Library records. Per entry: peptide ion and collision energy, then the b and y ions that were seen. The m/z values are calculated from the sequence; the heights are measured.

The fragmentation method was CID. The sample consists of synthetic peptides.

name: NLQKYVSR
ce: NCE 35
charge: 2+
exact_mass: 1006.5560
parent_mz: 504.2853
Mz: [175.1190,228.1343,242.6475,262.1510,326.6925,356.1928,361.2194,373.7134,390.7218,447.2638,484.2878,524.2827,647.3511,652.3777,746.4196,780.4363,833.4516]
intensity: [0.05,0.16,0.04,0.14,0.01,0.29,0.25,0.02,0.13,0.35,0.04,1.00,0.07,0.93,0.07,0.86,0.04]
label: ["y1+","b2+","b4++","y2+","y5++","b3+","y3+","b6++","y6++","y7++","b4+","y4+","b5+","y5+","b6+","y6+","b7+"]

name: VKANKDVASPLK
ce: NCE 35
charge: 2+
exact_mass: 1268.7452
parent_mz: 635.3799
Mz: [228.1707,260.1969,299.2078,357.2496,413.7427,429.2582,444.2816,457.2587,486.2797,505.7851,515.3188,521.7982,541.3456,562.3271,585.8457,614.3872,656.3726,729.4141,755.4410,826.4781,857.5091,913.5101,971.5520,1010.5629,1042.5891,1123.6470]
intensity: [0.17,0.04,0.04,0.34,0.02,0.04,0.32,0.03,0.02,0.09,0.19,0.14,0.17,0.06,0.60,0.49,0.28,0.30,0.14,0.27,0.02,0.44,0.26,0.04,1.00,0.24]
label: ["b2+","y2+","b3+","y3+","b8++","y8++","y4+","b9++","y9++","b10++","y5+","y10++","b5+","b11++","y11++","y6+","b6+","y7+","b7+","b8+","y8+","b9+","y9+","b10+","y10+","b11+"]

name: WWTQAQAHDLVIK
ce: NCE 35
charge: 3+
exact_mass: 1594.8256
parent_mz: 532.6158
Mz: [362.7213,373.1659,398.2398,462.2691,472.3493,474.2136,497.7876,561.8170,587.3763,612.3408,705.3804,724.4352,725.3673,795.4723]
intensity: [0.01,0.11,0.02,0.02,0.02,0.02,0.04,0.05,0.01,1.00,0.15,0.20,0.56,0.02]
label: ["y6++","b2+","y7++","y8++","y4+","b3+","y9++","y10++","y5+","y11++","y12++","y6+","b12++","y7+"]

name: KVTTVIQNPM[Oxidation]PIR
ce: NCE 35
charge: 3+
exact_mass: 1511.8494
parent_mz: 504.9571
Mz: [175.1190,315.1756,321.7129,329.2183,372.1971,385.2558,430.2660,436.2263,442.7636,491.2900,492.7684,529.3344,532.2912,542.3026,564.8077,592.8264,629.3439,642.4185,643.3503,669.8762,743.3868,770.4771,871.4454,884.5200]
intensity: [0.06,1.00,0.05,0.03,0.14,0.36,0.03,0.19,0.32,0.03,0.56,0.32,0.05,0.02,0.06,0.03,0.68,0.24,0.11,0.08,0.21,0.11,0.02,0.35]
label: ["y1+","y5++","b6++","b3+","y6++","y3+","b4+","y7++","b8++","b9++","y8++","b5+","y4+","y9++","b10++","y10++","y5+","b6+","y11++","b12++","y6+","b7+","y7+","b8+"]

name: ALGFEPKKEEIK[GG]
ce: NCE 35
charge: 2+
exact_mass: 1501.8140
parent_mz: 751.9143
Mz: [242.1499,261.1557,374.2398,389.2183,436.2554,444.7611,493.2875,500.7767,503.2824,518.2609,557.8088,565.2980,615.3137,621.8401,631.3430,632.3250,659.8537,716.3958,743.4086,760.4199,871.5036,888.5149,985.5677,1000.5462,1114.6102,1129.5887,1242.6729,1261.6787,1318.7002]
intensity: [0.04,0.34,0.15,0.03,0.01,0.01,0.11,0.02,0.02,0.09,0.02,0.01,0.02,0.05,0.13,0.03,0.56,0.14,0.34,0.06,0.11,0.04,1.00,0.06,0.13,0.20,0.59,0.02,0.06]
label: ["b3+","y1+","y2+","b4+","b8++","y6++","y7++","b9++","y3+","b5+","y8++","b10++","b6+","b11++","y9++","y4+","y10++","y11++","b7+","y5+","b8+","y6+","y7+","b9+","y8+","b10+","b11+","y9+","y10+"]

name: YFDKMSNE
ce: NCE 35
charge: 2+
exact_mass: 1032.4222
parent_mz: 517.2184
Mz: [148.0604,262.1034,311.1390,349.1354,426.1660,435.6867,443.6918,480.1759,554.2609,608.2708,685.3014,723.2978,772.3334,870.3662,886.3763]
intensity: [0.02,0.06,0.30,0.03,0.09,0.05,0.05,0.05,0.04,0.08,0.05,1.00,0.09,0.10,0.13]
label: ["y1+","y2+","b2+","y3+","b3+","y7++","b7++","y4+","b4+","y5+","b5+","y6+","b6+","y7+","b7+"]

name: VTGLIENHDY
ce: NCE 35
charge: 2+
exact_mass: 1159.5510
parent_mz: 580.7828
Mz: [182.0812,201.1234,258.1448,297.1081,339.1299,371.2289,395.6719,432.7323,434.1670,480.7247,484.3130,490.2458,531.2485,548.2100,613.3555,677.2526,727.3985,790.3366,864.4574,903.4207,960.4421,979.4843,1061.4899]
intensity: [0.08,0.19,0.06,0.05,0.02,0.34,0.04,0.01,0.09,0.31,0.33,0.22,0.30,0.27,0.08,0.83,0.02,1.00,0.09,0.08,0.92,0.12,0.09]
label: ["y1+","b2+","b3+","y2+","y5++","b4+","y6++","b8++","y3+","y8++","b5+","b9++","y9++","y4+","b6+","y5+","b7+","y6+","b8+","y7+","y8+","b9+","y9+"]

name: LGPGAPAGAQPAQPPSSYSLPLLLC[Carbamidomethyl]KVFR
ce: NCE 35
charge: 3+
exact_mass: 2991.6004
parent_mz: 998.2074
Mz: [396.2242,564.3140,573.3468,692.3726,709.3814,820.4312,822.4655,890.4949,935.5495,939.0213,1087.0956,1116.5796,1145.6864,1151.1249,1186.6434,1215.1542,1250.6727,1258.7704,1299.1991,1334.7177,1336.2174,1345.8025,1363.2284,1877.0354]
intensity: [0.05,0.01,0.03,0.02,0.03,0.07,0.03,0.04,0.03,0.48,0.42,0.14,0.12,0.07,0.03,0.13,0.03,0.01,1.00,0.03,0.01,0.01,0.03,0.03]
label: ["b5+","b7+","y9++","b9+","y5+","b10+","y6+","y15++","y7+","y16++","y19++","b13+","y9+","y20++","y21++","y22++","y23++","y10+","y24++","y25++","b27++","y11+","y26++","y16+"]

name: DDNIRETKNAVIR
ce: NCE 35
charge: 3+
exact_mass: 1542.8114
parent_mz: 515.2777
Mz: [175.1190,229.6579,231.0612,286.6794,288.2030,345.1041,350.7269,372.1696,387.2714,401.2507,422.6934,458.1881,465.7720,486.7409,543.8226,572.3515,579.2809,600.3646,614.2892,628.8151,657.3860,685.3572,700.4464,714.8995,743.3318,801.4941,844.3795,972.4745]
intensity: [0.06,0.01,0.05,0.03,0.09,0.06,0.06,0.02,0.25,0.53,0.01,0.53,0.03,0.07,0.37,1.00,0.05,0.12,0.06,0.08,0.24,0.04,0.06,0.05,0.39,0.02,0.21,0.09]
label: ["y1+","y4++","b2+","y5++","y2+","b3+","y6++","b6++","y3+","y7++","b7++","b4+","y8++","b8++","y9++","y5+","b10++","y10++","b5+","b11++","y11++","b12++","y6+","y12++","b6+","y7+","b7+","b8+"]

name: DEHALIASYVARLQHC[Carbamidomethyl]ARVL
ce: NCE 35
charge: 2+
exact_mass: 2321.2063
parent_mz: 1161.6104
Mz: [382.1357,453.1729,566.2569,618.3392,679.3409,750.3781,755.3981,837.4101,878.9856,883.4567,932.9598,935.5276,968.4783,971.0462,996.5408,1039.5757,1046.5289,1096.0631,1099.5419,1104.0969,1152.6418,1326.6801,1439.7642,1567.8228,1704.8816]
intensity: [0.02,0.04,0.05,0.02,0.03,0.02,0.03,0.02,0.01,0.03,0.01,0.02,0.02,0.03,0.05,0.34,0.12,0.11,0.02,1.00,0.07,0.03,0.01,0.03,0.02]
label: ["b3+","b4+","b5+","y5+","b6+","b7+","y6+","b8+","y15++","y7+","b16++","y16++","b17++","y17++","y8+","y18++","b18++","b19++","b10+","y19++","y9+","b12+","b13+","b14+","b15+"]

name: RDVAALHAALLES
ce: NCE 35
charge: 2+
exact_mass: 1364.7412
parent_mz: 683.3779
Mz: [235.0925,272.1353,348.1765,382.2141,417.7327,427.2425,453.2512,461.2606,462.7611,498.2797,509.7932,513.2780,532.2977,566.3353,603.3348,605.3273,626.3621,630.8566,740.3937,763.4210,834.4581,853.4778,905.4952,1018.5792,1131.6633]
intensity: [0.01,0.02,0.02,0.08,0.15,0.02,0.61,0.02,0.02,0.02,0.82,0.04,0.07,0.28,0.04,0.01,0.29,1.00,0.05,0.10,0.09,0.02,0.09,0.06,0.03]
label: ["y2+","b2+","y3+","b7++","b8++","y8++","b9++","y4+","y9++","y10++","b10++","b5+","y5+","b11++","y6+","y12++","b6+","b12++","y7+","b7+","b8+","y8+","b9+","b10+","b11+"]

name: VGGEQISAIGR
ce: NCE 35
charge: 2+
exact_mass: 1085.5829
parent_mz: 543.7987
Mz: [157.0972,175.1190,214.1186,232.1404,343.1612,345.2245,372.7218,416.2616,437.2431,465.7538,471.2198,494.2645,503.2936,584.3038,616.3777,671.3359,742.3730,744.4363,855.4570,873.4789,912.4785,930.5003,987.5218]
intensity: [0.01,0.04,0.03,0.29,0.13,0.18,0.05,0.23,0.02,0.05,0.11,0.09,1.00,0.21,0.43,0.05,0.07,0.32,0.15,0.02,0.03,0.07,0.08]
label: ["b2+","y1+","b3+","y2+","b4+","y3+","y7++","y4+","y8++","y9++","b5+","y10++","y5+","b6+","y6+","b7+","b8+","y7+","b9+","y8+","b10+","y9+","y10+"]

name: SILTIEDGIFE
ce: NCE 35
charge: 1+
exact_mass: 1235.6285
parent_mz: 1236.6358
Mz: [528.3392,657.3818,709.3039,772.4087,822.3880,829.4302,923.4357,942.5142,1036.5198,1089.5826]
intensity: [0.06,0.14,0.14,0.18,0.06,0.25,0.12,1.00,0.10,0.55]
label: ["b5+","b6+","y6+","b7+","y7+","b8+","y8+","b9+","y9+","b10+"]

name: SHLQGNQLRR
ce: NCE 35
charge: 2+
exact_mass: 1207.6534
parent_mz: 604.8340
Mz: [175.1190,225.0982,331.2201,338.1823,436.2465,439.7276,466.2408,492.7885,517.7781,523.2623,561.3180,572.3627,637.3052,743.4271,765.3638,871.4857,878.4479,984.5698,1034.5490]
intensity: [0.04,0.23,0.02,0.18,0.03,0.03,0.09,0.12,0.05,0.05,0.11,1.00,0.02,0.05,0.03,0.03,0.02,0.02,0.28]
label: ["y1+","b2+","y2+","b3+","y7++","b8++","b4+","y8++","b9++","b5+","y9++","y4+","b6+","y6+","b7+","y7+","b8+","y8+","b9+"]